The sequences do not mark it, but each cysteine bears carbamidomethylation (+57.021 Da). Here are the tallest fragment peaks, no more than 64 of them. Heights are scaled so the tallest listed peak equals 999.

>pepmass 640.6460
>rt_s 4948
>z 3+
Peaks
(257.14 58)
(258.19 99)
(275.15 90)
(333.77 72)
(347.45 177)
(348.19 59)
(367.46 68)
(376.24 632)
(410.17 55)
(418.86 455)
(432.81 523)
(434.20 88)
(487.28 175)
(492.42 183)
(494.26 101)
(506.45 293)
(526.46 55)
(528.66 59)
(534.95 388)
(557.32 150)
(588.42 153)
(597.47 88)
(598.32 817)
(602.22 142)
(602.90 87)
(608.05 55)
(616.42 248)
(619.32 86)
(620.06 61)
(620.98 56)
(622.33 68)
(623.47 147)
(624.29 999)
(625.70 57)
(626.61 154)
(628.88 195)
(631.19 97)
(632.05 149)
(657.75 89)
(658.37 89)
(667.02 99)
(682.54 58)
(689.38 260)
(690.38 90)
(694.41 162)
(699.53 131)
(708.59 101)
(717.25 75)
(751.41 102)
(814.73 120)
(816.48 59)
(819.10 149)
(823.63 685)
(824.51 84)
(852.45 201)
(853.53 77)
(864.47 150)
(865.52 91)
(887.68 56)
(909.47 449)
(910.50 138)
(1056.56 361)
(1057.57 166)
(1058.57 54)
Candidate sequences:
- (+43.01)-ERLDHGIFGYTTPDQK - favoured
Fragment ions: b14++ (823.63); b6++ (376.24); b7++ (432.81); y8 (909.47); b9++ (534.95); y9 (1056.56); b8++ (506.45); y6 (689.38); b10++ (616.42); y7 (852.45); y4 (487.28); y9 isotope (1057.57); b5 (694.41); y5 (588.42); b4 (557.32); b7 (864.47); y8 isotope (910.50); b6 (751.41); b12-H2O++ (708.59); y2-NH3 (258.19); b11++ (667.02); b7 isotope (865.52); y6 isotope (690.38); y2 (275.15); y7 isotope (853.53); b12++ (717.25); y9++ (528.66); y2-H2O (257.14); y12++ (682.54); b15++ (887.68)

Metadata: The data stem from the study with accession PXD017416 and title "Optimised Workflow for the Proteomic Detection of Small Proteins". The sample was taken from Bacillus subtilis subsp. subtilis str. 168. It compares small protein enrichment on small-pore solid phase material, alternative proteases to trypsin (Lys-C, Arg-C, chymotrypsin) and a proteogenomic search database, and applies the protocol to cells grown under 14 conditions. Experimental condition: strain: 168 trp+; material: cells; extract: Lys-C digest; method: LTQ Orbitrap Elite, CID. Enzyme: trypsin. Method used for fragmentation: CID. Expect fragment mass errors of up to 0.5 m/z.